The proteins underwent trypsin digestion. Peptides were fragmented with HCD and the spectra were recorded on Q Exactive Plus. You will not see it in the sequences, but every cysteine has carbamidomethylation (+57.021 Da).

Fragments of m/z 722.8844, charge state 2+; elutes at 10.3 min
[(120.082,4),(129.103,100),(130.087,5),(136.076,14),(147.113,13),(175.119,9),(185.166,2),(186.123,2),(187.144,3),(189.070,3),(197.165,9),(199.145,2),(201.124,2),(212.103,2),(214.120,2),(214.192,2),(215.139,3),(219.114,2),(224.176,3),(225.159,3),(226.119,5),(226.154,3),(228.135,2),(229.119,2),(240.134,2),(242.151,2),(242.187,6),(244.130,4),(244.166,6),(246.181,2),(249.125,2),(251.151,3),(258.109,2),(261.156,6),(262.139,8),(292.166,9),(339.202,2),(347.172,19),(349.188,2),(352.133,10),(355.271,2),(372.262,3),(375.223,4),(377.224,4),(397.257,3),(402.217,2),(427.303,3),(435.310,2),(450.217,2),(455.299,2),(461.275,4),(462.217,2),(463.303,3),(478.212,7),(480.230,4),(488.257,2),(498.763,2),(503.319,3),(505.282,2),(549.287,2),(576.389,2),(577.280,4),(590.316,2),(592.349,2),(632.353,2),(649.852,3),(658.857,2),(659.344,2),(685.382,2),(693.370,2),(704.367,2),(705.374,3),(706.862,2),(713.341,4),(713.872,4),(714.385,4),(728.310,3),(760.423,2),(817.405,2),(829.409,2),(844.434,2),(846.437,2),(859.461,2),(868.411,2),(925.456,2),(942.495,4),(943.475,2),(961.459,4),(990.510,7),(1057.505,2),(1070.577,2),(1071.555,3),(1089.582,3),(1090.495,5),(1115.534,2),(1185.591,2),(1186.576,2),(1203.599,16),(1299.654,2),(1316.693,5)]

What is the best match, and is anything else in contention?
KIIEDQQESLNK [0.99]

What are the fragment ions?
129.103: y(1)-H2O
130.087: y(1)-NH3
147.113: y(1)
214.192: a(2)
224.176: b(2)-H2O
225.159: b(2)-NH3
242.187: b(2)
244.130: y(2)-NH3
261.156: y(2)
355.271: b(3)
461.275: y(4)
590.316: y(5)
713.872: prec-H2O++
714.385: prec-NH3++
829.409: y(7)-NH3
846.437: y(7)
961.459: y(8)
1090.495: y(9)
1185.591: y(10)-H2O
1186.576: y(10)-NH3
1203.599: y(10)
1299.654: y(11)-NH3
1316.693: y(11)
Likely also present: KLNVTEQEKIDK [z=2] - y(2) 262.139, y(3) 375.223, b(4) 455.299, y(4) 503.319, y(6) 760.423, b(8) 942.495, y(8) 990.510, y(9) 1089.582